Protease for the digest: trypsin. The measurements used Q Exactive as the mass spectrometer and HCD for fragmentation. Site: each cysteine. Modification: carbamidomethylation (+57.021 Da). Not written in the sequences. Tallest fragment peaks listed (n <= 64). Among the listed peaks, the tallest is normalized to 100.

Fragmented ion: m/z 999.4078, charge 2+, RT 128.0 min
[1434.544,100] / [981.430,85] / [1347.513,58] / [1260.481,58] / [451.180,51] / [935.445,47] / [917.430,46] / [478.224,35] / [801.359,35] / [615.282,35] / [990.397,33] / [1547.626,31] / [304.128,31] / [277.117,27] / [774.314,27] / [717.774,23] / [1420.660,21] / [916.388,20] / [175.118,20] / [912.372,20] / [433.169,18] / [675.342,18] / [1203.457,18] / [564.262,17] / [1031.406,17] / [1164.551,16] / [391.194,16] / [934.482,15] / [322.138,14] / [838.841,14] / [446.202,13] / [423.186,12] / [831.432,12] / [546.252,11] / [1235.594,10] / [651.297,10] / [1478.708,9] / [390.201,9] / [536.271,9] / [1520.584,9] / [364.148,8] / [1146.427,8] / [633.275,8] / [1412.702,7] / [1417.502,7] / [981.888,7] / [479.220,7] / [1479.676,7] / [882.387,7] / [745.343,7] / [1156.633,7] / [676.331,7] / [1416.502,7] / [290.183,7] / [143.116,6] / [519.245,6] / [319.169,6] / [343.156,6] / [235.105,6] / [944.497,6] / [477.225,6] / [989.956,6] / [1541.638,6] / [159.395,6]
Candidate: SSFELSSGGDDDWHSSER, probability 99%
PTMs: none
Elemental formula: C82H116N24O35
Error: -1.2 ppm
Bonds covered: 14 of 17
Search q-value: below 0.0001
Order taken from the database: G9-D10, S16-E17
Fragment annotation: y1 at 175.118; y3 at 391.194; y4 at 478.224; y5 at 615.282; y6 at 801.359; y7 at 916.388; y8 at 1031.406; y10 at 1203.457; y11 at 1260.481; y12 at 1347.513; y13 at 1434.544; y13²⁺ at 717.774; y14 at 1547.626; y14²⁺ at 774.314; y15²⁺ at 838.841; y16²⁺ at 912.372; b3 at 322.138; b4 at 451.180; b5 at 564.262; b6 at 651.297; b14 at 1520.584; b3-H2O at 304.128; b4-H2O at 433.169; b5-H2O at 546.252; a4 at 423.186; a5 at 536.271; precursor-H2O²⁺ at 990.397; SF internal at 235.105; FE internal at 277.117; SFE internal at 364.148; FEL internal at 390.201